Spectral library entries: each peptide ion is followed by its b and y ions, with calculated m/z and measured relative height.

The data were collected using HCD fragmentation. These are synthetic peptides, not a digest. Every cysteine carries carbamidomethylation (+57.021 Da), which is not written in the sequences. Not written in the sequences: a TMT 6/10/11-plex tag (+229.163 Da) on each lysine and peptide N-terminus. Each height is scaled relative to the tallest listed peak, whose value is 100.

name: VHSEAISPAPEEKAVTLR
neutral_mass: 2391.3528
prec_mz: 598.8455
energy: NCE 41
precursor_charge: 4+
mz_values: [175.119,233.652,277.168,288.203,329.239,341.690,377.208,389.251,424.589,433.750,458.811,466.298,477.266,488.319,523.332,525.793,553.330,559.356,587.853,636.380,671.898,682.372,720.425,753.409,763.941,820.483,856.001,866.493,916.614,953.525,1045.657,1174.699,1271.752,1342.789]
intensity_values: [18,23,26,3,24,74,75,5,8,2,10,34,5,4,17,2,10,5,12,100,26,27,48,30,26,3,1,5,1,2,1,1,6,1]
ion: ["y1","b2²⁺","b3²⁺","y2","b1","b4²⁺","b5²⁺","y3","y9³⁺","b6²⁺","y6²⁺","b2","b7²⁺","y4","y7²⁺","b8²⁺","b3","y5","y8²⁺","y9²⁺","y10²⁺","b4","y11²⁺","b5","y12²⁺","y13²⁺","y14²⁺","b6","y6","b7","y7","y8","y9","y10"]

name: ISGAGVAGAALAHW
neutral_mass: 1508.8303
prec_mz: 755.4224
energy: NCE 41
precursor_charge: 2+
mz_values: [205.097,342.156,343.254,413.193,430.286,487.308,526.277,558.345,615.366,714.435,785.472,842.493,913.530,984.568,1097.652,1168.689]
intensity_values: [23,100,45,14,20,21,4,35,100,87,41,68,69,79,21,8]
ion: ["y1","y2","b1","y3","b2","b3","y4","b4","b5","b6","b7","b8","b9","b10","b11","b12"]

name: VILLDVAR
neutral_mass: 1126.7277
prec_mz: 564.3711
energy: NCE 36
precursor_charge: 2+
mz_values: [175.119,246.156,329.239,345.224,442.323,460.251,555.407,573.336,668.491,686.420,783.518,799.504,882.586,953.623]
intensity_values: [50,4,33,88,26,4,29,5,12,12,100,32,15,10]
ion: ["y1","y2","b1","y3","b2","y4","b3","y5","b4","y6","b5","y7","b6","b7"]

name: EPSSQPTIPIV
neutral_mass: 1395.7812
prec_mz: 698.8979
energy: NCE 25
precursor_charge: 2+
mz_values: [231.170,328.223,359.213,441.307,630.330,639.408,758.388,956.489,1069.573]
intensity_values: [3,100,2,2,1,2,22,9,76]
ion: ["y2","y3","b1","y4","b4","y6","b5","b7","b8"]

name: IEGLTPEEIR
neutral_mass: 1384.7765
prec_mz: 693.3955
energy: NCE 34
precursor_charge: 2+
mz_values: [175.119,288.203,343.254,417.246,472.297,529.318,642.402,743.450,857.473,914.494,969.545,1043.537,1098.588,1211.672]
intensity_values: [46,100,33,19,29,12,31,69,4,27,22,37,49,12]
ion: ["y1","y2","b1","y3","b2","b3","b4","b5","y7","y8","b7","y9","b8","b9"]

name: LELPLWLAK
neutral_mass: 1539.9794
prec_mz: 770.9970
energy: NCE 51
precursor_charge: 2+
mz_values: [343.254,376.276,447.313,472.297,560.397,585.381,682.434,746.476,795.518]
intensity_values: [64,19,18,100,9,23,9,4,4]
ion: ["b1","y1","y2","b2","y3","b3","b4","y4","b5"]

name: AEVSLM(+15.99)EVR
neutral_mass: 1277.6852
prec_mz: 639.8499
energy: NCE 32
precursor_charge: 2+
mz_values: [175.119,274.187,301.207,430.250,529.318,616.350,729.434,750.381,876.470,978.492,1005.512,1104.581]
intensity_values: [40,100,13,27,20,27,47,7,7,13,40,13]
ion: ["y1","y2","b1","b2","b3","b4","b5","y6","b6","y8","b7","b8"]

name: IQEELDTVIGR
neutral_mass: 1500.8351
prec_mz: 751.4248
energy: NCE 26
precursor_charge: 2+
mz_values: [175.119,232.140,343.254,345.224,444.293,471.313,545.341,600.355,660.367,729.398,773.452,842.482,902.494,957.509,1031.537,1058.557,1157.625,1159.595,1270.709,1327.731]
intensity_values: [15,7,39,4,3,11,100,13,5,37,14,6,14,95,11,14,19,38,9,12]
ion: ["y1","y2","b1","y3","y4","b2","y5","b3","y6","b4","y7","b5","y8","b6","y9","b7","b8","y10","b9","b10"]